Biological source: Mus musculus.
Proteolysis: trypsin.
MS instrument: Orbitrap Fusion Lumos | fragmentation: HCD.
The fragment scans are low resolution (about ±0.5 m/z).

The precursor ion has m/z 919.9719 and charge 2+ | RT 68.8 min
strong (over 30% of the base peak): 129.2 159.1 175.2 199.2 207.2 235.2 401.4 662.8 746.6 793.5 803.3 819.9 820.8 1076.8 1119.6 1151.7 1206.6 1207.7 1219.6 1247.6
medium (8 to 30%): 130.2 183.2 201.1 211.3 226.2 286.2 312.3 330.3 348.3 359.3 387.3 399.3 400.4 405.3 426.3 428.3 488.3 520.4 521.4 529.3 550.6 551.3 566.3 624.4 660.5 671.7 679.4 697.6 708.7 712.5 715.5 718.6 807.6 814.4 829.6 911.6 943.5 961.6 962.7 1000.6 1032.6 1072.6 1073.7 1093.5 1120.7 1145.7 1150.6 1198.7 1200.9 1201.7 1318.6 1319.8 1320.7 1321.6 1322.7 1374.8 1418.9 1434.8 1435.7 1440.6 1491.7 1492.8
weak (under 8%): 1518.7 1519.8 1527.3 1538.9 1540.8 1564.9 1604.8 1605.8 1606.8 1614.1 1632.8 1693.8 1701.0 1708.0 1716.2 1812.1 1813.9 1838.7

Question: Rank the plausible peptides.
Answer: SFLGDLSSASDKLIEEK, probability 99%

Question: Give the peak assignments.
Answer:
y8	961.6
y9	1032.6
y10	1119.6
y11	1206.6
y12²⁺	660.5
y14	1491.7
y14²⁺	746.6
y15	1604.8
y15²⁺	803.3
b2	235.2
b3	348.3
b5	520.4
b8	807.6
y1-H2O	129.2
y8-H2O	943.5
b3-H2O	330.3
a2	207.2
b4-H2O or y3-H2O	387.3
y3 or b4	405.3
y13 or b14	1434.8
y10 13C	1120.7
y14 13C	1492.8